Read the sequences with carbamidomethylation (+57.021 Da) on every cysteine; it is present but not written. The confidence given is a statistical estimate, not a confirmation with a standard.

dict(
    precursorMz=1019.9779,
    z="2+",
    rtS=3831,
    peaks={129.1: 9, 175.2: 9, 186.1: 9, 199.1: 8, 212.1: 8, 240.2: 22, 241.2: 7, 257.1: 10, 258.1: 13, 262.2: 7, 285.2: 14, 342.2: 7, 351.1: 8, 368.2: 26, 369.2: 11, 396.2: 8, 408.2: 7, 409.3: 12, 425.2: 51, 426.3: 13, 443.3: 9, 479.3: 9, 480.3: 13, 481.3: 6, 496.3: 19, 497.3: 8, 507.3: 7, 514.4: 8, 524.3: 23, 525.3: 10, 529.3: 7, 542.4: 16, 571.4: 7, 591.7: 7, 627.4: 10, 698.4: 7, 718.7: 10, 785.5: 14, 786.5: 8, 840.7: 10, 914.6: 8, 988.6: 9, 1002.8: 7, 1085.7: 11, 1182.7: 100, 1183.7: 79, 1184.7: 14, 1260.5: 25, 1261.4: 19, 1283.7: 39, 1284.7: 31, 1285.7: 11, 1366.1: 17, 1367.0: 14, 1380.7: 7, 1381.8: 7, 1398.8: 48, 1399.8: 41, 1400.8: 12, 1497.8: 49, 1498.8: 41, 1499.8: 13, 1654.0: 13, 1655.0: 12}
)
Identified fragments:
y1 175.2
y2 262.2
y3 409.3
y4 480.3
y5 627.4
y6 698.4
y7 785.5
y8 914.6
y10 1085.7
y11 1182.7
y12 1283.7
y13 1398.8
y14 1497.8
y16 1654.0
b2 258.1
b4 443.3
b5 542.4
y13-18 1380.7
y13-17 1381.8
b2-18 240.2
b3-18 368.2
b4-18 425.2
b5-18 524.3
a5 514.4
y7 isotope 786.5
y11 isotope 1183.7
y12 isotope 1284.7
y13 isotope 1399.8
y14 isotope 1498.8
y16 isotope 1655.0
Proposed sequence: EQQGVVDTPGNESAFAFSR (confidence 99%)
Elemental formula: C87H131N25O32
Calculated mass: 2037.9392 Da
Mass error: +1.0 ppm
Matched intensity: 67%
Taxon: Toxoplasma gondii
Precursor neutral mass: 2037.941 Da

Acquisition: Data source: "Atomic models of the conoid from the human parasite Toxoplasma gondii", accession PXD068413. The specimen is from Toxoplasma gondii. Digested with trypsin. Instrument for these spectra: Orbitrap Eclipse. Fragment m/z values are accurate only to about 0.5.